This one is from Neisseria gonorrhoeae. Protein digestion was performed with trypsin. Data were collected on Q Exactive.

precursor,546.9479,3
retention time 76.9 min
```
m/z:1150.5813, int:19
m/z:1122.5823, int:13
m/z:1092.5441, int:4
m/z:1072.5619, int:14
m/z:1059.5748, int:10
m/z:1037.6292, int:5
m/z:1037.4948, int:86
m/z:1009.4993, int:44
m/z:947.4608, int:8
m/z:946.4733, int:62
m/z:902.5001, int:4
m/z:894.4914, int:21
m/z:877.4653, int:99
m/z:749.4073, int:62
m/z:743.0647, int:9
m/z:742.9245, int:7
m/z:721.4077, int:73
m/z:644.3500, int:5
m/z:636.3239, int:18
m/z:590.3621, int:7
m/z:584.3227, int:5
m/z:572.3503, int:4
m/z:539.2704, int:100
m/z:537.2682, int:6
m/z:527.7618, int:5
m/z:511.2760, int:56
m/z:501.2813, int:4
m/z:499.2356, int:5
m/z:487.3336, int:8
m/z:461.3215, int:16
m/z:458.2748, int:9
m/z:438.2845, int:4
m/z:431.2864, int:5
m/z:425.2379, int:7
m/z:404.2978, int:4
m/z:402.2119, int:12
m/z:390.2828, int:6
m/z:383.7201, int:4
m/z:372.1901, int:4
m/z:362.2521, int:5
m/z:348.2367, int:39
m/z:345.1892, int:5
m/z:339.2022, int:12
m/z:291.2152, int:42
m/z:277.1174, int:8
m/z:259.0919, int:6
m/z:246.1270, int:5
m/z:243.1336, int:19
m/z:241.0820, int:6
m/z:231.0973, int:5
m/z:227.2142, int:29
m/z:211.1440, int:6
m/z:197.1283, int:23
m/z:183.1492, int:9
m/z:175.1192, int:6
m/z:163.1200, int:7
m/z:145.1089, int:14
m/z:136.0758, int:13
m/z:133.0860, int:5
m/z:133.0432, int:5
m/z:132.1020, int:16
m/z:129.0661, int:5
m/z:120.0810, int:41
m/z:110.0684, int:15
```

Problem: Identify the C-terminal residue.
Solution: The residue is leucine or isoleucine (L/I).

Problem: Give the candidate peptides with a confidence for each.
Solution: {"[iTRAQ4plex]-AEGHPLQC[Carbamidomethyl]IVEEI": "secure"}

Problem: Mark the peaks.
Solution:
* 132.1020 = y1
* 133.0432 = imm. C(cam)
* 145.1089 = cleaved tag
* 243.1336 = y2-H2O
* 339.2022 = int(PLQ)
* 345.1892 = b2
* 402.2119 = b3
* 499.2356 = int(PLQC[Carbamidomethyl])
* 511.2760 = a4
* 539.2704 = b4
* 636.3239 = b5
* 721.4077 = a6
* 749.4073 = b6
* 877.4653 = b7
* 1009.4993 = a8
* 1037.4948 = b8
* 1122.5823 = a9
* 1150.5813 = b9